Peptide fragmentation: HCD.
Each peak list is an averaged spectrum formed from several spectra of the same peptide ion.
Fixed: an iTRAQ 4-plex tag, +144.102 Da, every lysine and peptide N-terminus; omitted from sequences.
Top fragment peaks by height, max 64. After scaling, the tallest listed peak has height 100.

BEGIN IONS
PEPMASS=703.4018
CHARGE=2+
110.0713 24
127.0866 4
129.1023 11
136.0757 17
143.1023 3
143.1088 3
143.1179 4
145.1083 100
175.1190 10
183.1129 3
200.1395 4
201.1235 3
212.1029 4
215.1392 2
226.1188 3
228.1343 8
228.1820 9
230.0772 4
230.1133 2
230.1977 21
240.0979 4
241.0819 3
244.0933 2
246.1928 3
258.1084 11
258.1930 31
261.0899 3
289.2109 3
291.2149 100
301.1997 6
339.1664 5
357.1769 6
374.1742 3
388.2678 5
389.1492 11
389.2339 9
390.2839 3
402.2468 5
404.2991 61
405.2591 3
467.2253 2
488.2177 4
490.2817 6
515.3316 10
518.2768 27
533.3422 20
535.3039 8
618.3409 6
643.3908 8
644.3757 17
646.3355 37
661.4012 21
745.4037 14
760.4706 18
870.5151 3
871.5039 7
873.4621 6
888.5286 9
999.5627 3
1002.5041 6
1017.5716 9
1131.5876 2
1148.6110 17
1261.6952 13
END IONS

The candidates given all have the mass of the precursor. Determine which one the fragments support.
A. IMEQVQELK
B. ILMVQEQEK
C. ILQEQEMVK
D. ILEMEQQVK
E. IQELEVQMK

Pick A, IMEQVQELK. Matches (b and y ions) = 15 for A, 4 for B, 5 for C, 5 for D and 3 for E.

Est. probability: 99%
Peak assignments:
145.11,tag ion
200.14,int QV-CO
228.13,int QV
230.11,int EQ-CO
230.20,a1
240.10,int EQ-H2O
258.11,int EQ
258.19,b1
261.09,int ME
291.21,y1
339.17,int EQV-H2O
357.18,int EQV
389.15,int MEQ
389.23,b2
404.30,y2
488.22,int MEQV
490.28,a3
515.33,y3-H2O
518.28,b3
533.34,y3
618.34,a4
643.39,y4-H2O
644.38,y4-NH3
646.34,b4
661.40,y4
745.40,b5
760.47,y5
870.52,y6-H2O
871.50,y6-NH3
873.46,b6
888.53,y6
999.56,y7-H2O
1002.50,b7
1017.57,y7
1131.59,y8-NH3
1148.61,y8